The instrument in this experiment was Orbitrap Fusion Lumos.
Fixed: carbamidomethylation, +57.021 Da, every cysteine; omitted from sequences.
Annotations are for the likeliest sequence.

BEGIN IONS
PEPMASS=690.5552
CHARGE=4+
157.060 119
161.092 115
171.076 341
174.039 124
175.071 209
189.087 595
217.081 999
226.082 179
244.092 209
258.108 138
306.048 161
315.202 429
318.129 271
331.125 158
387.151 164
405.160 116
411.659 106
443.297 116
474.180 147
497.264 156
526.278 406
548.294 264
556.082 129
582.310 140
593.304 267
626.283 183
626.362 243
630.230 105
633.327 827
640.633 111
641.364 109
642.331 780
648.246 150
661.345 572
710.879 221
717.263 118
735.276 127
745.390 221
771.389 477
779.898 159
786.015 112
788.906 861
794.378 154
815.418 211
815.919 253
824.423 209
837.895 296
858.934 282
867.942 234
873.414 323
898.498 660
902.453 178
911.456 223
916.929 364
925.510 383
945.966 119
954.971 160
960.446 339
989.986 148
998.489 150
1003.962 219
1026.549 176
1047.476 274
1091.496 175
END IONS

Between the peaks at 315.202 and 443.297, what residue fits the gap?
With a residue mass of 128.095, lysine (K) matches the gap of 128.095.

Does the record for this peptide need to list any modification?
Yes. Modification entry: phosphorylation on S14.

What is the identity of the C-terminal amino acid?
That is lysine (K).

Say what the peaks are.
315.202 is y3 | 443.297 is y4 | 898.498 is y8 | 1026.549 is y9 | 582.310 is y10^2+ | 661.345 is y12^2+ | 710.879 is y13^2+ | 794.378 is y14^2+ | 837.895 is y15^2+ | 873.414 is y16^2+ | 916.929 is y17^2+ | 960.446 is y18^2+ | 640.633 is y18^3+ | 1003.962 is y19^2+ | 1047.476 is y20^2+ | 217.081 is b2 | 318.129 is b3 | 405.160 is b4 | 745.390 is y14-H3PO4^2+ | 788.906 is y15-H3PO4^2+ | 824.423 is y16-H3PO4^2+ | 867.942 is y17-H3PO4^2+ | 911.456 is y18-H3PO4^2+ | 954.971 is y19-H3PO4^2+ | 998.489 is y20-H3PO4^2+ | 387.151 is b4-H2O | 474.180 is b5-H2O | 648.246 is b7-H2O | 735.276 is b8-H2O | 189.087 is a2 | 157.060 is internal-SS-H2O | 175.071 is internal-SS | 258.108 is internal-QE

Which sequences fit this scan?
* TDTSSSSSSSSASS(+79.97)VSAHQPTQEKPAK, probability 0.90

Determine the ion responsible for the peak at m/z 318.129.
Ion b3 is the peak at m/z 318.129: the first 3 residues (TDT), charge 1+.

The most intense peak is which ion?
Ion b2 is the peak at m/z 217.081: the first 2 residues (TD), charge 1+.

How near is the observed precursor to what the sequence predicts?
Taking 690.5555 as the calculated m/z, the error equals -0.5 ppm.

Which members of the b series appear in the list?
b2, b3 and b4.